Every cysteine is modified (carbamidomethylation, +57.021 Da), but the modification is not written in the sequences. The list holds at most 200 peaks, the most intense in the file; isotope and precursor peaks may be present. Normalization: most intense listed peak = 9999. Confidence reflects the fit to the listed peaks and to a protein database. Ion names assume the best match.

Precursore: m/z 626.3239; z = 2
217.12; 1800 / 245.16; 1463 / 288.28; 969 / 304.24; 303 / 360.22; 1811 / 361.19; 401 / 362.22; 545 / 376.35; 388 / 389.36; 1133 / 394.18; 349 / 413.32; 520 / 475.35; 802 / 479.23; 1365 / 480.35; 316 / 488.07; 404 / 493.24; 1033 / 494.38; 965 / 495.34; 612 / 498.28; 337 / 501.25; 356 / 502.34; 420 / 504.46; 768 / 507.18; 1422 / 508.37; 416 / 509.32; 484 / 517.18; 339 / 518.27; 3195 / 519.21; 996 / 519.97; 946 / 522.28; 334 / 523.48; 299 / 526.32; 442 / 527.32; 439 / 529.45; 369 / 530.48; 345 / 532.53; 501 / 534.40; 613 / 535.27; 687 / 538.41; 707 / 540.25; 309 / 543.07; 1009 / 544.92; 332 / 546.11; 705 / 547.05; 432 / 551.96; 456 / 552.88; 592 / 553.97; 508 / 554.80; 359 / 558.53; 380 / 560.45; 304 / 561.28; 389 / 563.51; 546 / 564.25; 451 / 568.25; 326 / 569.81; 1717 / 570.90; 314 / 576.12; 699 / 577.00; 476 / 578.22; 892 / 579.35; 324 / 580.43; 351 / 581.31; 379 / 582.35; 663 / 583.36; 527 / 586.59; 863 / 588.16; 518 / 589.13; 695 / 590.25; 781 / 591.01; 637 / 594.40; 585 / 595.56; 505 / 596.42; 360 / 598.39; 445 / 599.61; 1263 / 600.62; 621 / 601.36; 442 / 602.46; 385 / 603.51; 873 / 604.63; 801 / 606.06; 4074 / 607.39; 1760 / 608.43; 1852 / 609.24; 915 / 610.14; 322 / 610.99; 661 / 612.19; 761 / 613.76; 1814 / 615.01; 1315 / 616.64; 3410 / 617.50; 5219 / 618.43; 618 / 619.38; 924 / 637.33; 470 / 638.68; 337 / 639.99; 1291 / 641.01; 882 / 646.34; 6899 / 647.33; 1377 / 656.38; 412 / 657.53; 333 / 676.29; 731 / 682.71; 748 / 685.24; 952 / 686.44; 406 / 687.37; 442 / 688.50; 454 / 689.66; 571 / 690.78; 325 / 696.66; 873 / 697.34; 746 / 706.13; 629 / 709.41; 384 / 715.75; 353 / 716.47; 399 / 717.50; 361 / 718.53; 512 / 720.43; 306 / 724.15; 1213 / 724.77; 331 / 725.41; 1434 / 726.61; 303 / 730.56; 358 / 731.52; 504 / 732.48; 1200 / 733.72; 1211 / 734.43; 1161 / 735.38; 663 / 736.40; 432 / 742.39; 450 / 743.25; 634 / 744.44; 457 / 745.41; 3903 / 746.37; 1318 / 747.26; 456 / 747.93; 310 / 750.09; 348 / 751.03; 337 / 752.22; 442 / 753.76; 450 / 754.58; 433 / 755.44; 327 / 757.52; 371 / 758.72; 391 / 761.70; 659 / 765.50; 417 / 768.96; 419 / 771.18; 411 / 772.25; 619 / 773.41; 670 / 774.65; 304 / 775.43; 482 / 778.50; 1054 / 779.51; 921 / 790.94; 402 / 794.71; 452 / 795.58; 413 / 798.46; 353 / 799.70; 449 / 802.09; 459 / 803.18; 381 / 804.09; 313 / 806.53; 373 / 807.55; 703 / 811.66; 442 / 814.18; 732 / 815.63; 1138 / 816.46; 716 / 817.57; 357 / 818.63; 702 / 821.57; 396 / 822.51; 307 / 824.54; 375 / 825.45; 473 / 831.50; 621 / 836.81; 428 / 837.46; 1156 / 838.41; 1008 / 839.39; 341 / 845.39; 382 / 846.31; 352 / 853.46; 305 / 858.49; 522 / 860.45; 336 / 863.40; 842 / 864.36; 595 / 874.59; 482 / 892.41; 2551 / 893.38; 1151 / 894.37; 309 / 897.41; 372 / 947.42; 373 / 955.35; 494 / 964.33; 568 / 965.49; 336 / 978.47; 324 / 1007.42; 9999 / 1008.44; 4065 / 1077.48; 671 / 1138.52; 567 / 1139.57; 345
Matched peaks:
- 288.28: y2
- 389.36: y3
- 518.27: y4
- 646.34: y5
- 745.41: y6
- 892.41: y7
- 1007.42: y8
- 1138.52: y9
- 569.81: y9 2+
- 245.16: b2
- 360.22: b3
- 507.18: b4
- 734.43: b6
- 863.40: b7
- 1077.48: b9
- 845.39: b7-H2O
- 947.42: b8-NH3
- 217.12: a2
- 479.23: a4
- 617.50: p-H2O 2+
- 361.19: b3 iso1
- 508.37: b4 iso1
- 519.21: y4 iso1
- 647.33: y5 iso1
- 735.38: b6 iso1
- 746.37: y6 iso1
- 864.36: b7 iso1
- 893.38: y7 iso1
- 1008.44: y8 iso1
- 1139.57: y9 iso1
Sequence: IMDFVQETLR
Est. probability: 0.95
Other contenders: MLDFVQETLR (prob. 0.05)
The evidence is split between these peptides.
Chemical formula: C55H90N14O17S; Monoisotopic mass: 1250.6329 Da; Mass error: +0.3 ppm; Explained intensity: 36%; Backbone bonds with an ion: 9 of 9; Protein match: Epidermal growth factor receptor kinase substrate 8-like protein 1 (CGI_10021428, K1QRU9); Location: 404-413; Protein's organism: Magallana gigas; Observed mass: 1250.633 Da; Order not shown by the fragments: none

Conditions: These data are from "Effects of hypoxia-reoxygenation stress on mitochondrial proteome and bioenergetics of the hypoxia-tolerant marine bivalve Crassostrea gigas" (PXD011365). The sample was taken from Magallana gigas. Recorded for this sample: material: gill mitochondria; extract: phosphoprotein-enriched mitochondrial proteins. The sample was digested using trypsin. Fragment m/z values are accurate only to about 0.5.